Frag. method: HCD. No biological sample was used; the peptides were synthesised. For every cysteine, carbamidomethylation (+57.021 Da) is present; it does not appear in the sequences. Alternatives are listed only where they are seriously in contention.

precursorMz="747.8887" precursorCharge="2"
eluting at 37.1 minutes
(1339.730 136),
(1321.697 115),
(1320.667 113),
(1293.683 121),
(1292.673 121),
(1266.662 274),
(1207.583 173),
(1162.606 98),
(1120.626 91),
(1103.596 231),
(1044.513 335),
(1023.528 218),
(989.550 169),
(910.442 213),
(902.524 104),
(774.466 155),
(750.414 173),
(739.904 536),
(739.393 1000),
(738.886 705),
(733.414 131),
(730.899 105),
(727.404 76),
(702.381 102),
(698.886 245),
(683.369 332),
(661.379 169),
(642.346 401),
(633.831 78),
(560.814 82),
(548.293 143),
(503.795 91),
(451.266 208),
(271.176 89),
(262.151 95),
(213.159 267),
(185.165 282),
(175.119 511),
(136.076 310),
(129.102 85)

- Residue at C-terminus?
  Arginine, R.

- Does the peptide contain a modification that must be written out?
  No.

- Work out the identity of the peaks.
  175.12  y1 +R
451.27  y3 +YI
750.41  y6 +GLE
910.44  y7 +C
1023.53  y8 +L
683.37  y11++ +SVR
1044.51  b9
1207.58  b10 +Y
1320.67  b11 +I
271.18  y2-NH3
1162.61  y9-NH3
1292.67  a11
738.89  precursor-H2O++
136.08  immonium Y
739.39  precursor-H2O++ 13C
1293.68  a11 13C

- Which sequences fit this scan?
  #1 ESVRLCGLEYIR (prob. 99%)

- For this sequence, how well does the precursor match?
  From the calculated m/z, 747.8903, an error of -2.1 ppm follows.

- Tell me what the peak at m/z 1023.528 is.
  mz=1023.528; ion=y8; description=the last 8 residues (LCGLEYIR), charge 1+